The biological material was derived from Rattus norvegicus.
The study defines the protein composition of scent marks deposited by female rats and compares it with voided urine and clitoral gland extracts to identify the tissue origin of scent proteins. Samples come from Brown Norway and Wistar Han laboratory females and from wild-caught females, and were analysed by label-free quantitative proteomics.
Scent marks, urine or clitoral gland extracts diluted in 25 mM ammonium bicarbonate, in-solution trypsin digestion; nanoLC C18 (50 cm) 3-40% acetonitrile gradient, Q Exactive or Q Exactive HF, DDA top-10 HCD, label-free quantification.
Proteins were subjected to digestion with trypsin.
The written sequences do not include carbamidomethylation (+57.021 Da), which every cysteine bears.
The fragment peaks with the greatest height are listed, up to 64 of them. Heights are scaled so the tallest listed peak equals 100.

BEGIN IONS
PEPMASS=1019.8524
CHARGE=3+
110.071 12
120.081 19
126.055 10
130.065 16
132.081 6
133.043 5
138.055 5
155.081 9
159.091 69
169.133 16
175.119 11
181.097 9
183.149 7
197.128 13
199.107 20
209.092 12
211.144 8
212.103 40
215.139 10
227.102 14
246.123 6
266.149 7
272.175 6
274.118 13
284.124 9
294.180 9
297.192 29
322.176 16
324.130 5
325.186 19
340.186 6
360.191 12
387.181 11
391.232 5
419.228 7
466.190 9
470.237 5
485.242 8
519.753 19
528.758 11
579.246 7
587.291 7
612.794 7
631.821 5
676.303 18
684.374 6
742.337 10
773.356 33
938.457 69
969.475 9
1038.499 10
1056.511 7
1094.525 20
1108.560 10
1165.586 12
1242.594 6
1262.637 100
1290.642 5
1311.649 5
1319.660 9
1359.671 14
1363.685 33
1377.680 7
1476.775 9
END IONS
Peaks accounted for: 110.071 imm H, 133.043 imm C(cam), 155.081 int(PG), 159.091 imm W, 169.133 int(PV-CO), 175.119 y1, 183.149 int(PL-CO), 197.128 int(PV), 199.107 a2, 209.092 b2-H2O, 211.144 int(PL), 212.103 int(PGG), 215.139 int(IT), 227.102 b2, 246.123 int(SW-CO), 274.118 int(SW), 284.124 int(ADP), 322.176 b3-H2O, 324.130 int(HAD), 325.186 int(PGGL), 340.186 b3, 360.191 int(PVY), 419.228 b4-H2O, 466.190 y3, 470.237 int(PVSW), 587.291 int(PPPSAH), 631.821 y11++, 684.374 int(PVSWIT), 742.337 y5, 938.457 y7, 1094.525 b11-H2O, 1108.560 y9, 1165.586 y10, 1262.637 y11, 1290.642 b13-H2O, 1359.671 y25++, 1363.685 y12, 1377.680 b14-H2O, 1476.775 y13
Assignment: EPLPPPSAHADPVSWITPGGLPVYIMCR
Match probability: 90%
Calculated mass: 3056.5252 Da; Explained intensity: 70%; Backbone bonds with an ion: 11 of 27; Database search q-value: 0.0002; Protein match: Alpha-1B-glycoprotein (A1bg, Q9EPH1); Species: Rattus norvegicus; Neutral mass: 3056.535 Da